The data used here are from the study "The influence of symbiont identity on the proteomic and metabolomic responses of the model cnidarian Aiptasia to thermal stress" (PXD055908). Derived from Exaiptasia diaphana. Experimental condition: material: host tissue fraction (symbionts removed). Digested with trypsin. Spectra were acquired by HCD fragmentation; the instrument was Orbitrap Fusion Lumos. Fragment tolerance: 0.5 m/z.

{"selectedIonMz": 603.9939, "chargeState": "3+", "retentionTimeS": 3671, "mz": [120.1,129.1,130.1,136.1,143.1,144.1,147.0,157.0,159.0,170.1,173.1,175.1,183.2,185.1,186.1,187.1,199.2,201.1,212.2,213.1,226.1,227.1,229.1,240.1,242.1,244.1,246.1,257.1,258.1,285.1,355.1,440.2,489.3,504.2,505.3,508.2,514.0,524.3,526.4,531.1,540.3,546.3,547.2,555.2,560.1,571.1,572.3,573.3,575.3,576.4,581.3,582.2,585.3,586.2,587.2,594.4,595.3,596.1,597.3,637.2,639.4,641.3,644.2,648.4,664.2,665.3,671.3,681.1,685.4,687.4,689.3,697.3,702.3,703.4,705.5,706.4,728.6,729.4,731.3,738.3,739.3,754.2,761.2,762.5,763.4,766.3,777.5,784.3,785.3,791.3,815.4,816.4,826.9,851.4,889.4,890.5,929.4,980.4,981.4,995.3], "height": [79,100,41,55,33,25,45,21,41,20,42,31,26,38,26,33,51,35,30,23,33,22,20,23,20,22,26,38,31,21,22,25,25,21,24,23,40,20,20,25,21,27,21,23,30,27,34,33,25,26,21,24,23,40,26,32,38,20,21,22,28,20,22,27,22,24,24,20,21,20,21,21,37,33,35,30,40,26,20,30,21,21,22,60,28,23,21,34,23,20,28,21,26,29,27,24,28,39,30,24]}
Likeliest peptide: KEPNLDSPNIEDVIVK
How sure: firm, 99%
PTMs: none
Calculated mass: 1808.9520 Da
Precursor error: +4.3 ppm
Intensity explained: 19%
Bonds covered: 10 of 15
Organism: Exaiptasia diaphana
Matched peaks:
y1-H2O	129.1
y1	147.0
y9^2	514.0
y13^2	728.6
y6	702.3
b7	784.3
y7	815.4
y8	929.4
y2	246.1
b5	582.2
b9	995.3
y12^2	671.3
b7-H2O	766.3
b2-H2O	240.1
b3	355.1
y6-NH3	685.4
b6	697.3